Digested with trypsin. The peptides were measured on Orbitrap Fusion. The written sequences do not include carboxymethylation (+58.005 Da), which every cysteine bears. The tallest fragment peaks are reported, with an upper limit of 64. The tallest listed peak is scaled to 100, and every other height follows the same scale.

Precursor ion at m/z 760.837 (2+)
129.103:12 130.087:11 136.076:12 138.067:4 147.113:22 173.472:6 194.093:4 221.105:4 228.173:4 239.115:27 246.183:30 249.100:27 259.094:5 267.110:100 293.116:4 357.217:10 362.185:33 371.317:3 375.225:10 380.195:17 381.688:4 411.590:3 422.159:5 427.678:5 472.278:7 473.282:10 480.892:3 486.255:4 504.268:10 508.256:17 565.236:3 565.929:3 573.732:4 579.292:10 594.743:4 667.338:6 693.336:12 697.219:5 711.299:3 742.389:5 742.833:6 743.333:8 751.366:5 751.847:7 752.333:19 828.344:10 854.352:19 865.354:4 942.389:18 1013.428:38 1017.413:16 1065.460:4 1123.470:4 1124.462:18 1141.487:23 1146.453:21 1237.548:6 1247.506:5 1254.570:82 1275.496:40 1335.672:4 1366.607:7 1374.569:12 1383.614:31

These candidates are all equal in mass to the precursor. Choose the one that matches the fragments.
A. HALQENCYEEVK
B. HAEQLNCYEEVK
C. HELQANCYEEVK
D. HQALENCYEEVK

Answer: C

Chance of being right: 0.99
Fragment assignments:
129.10  y1-H2O+
130.09  y1-NH3+
136.08  Y immonium
147.11  y1+
228.17  y2-H2O+
239.12  a2+
246.18  y2+
249.10  b2-H2O+
259.09  int(EE)
267.11  b2+
293.12  int(YE)
357.22  y3-H2O+
362.19  b3-H2O+
375.23  y3+
380.20  b3+
422.16  int(YEE)
427.68  b7++
486.26  y4-H2O+
504.27  y4+
508.26  b4+
573.73  b9++
579.29  b5+
667.34  y5+
693.34  b6+
752.33  prec-NH3++
828.34  y6+
854.35  b7+
942.39  y7+
1013.43  y8+
1017.41  b8+
1123.47  y9-H2O+
1124.46  y9-NH3+
1141.49  y9+
1146.45  b9+
1237.55  y10-NH3+
1247.51  a10+
1254.57  y10+
1275.50  b10+
1374.57  b11+
1383.61  y11+